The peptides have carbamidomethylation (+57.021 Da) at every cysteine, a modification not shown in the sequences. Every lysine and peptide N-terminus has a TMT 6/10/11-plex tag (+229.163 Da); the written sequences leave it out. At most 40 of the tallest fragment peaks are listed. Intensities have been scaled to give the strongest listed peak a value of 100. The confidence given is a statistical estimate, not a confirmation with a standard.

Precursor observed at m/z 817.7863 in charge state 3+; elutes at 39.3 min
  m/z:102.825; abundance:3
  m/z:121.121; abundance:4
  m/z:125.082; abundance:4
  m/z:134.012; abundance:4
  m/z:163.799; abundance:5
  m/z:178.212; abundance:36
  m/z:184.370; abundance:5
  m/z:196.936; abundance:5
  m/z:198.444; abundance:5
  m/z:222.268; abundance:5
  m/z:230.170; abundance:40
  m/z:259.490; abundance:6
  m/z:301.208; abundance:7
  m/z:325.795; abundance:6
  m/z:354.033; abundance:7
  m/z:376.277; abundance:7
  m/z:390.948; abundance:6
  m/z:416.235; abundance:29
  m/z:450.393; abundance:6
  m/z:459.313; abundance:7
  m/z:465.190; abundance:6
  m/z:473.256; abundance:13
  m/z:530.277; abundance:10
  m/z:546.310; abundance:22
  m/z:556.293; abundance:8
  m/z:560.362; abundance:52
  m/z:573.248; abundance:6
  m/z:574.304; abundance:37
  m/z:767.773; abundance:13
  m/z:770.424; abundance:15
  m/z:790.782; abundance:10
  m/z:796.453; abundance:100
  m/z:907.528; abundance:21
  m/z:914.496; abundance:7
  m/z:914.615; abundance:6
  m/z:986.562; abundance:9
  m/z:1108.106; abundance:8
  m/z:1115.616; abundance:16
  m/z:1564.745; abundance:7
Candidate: ADGTPVTQGM[+15.9949]ETTKPSK
ID confidence: 0.99
PTMs: oxidation on M10
Molecular formula: C96[13C]12H182N23[15N]3O35S
Explained intensity: 60%
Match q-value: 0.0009
Measured neutral mass: 2450.337 Da
Marked peaks: 230.170 intact tag, 301.208 b(1)+, 376.277 y(1)+, 416.235 b(2)+, 459.313 y(4)++, 473.256 b(3)+, 546.310 a(4)+, 556.293 b(4)-H2O+, 560.362 y(3)+, 574.304 b(4)+, 770.424 b(6)+, 796.453 precursor-CH4SO+++

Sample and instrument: The specimen is from Felis catus. The study sought serum protein biomarkers for early detection of chronic kidney disease in domestic cats. Serum from cats with chronic kidney disease and healthy control cats was profiled by shotgun proteomics in two independent cohorts. Enzyme: trypsin. Mass spectrometer used: Orbitrap Fusion Lumos.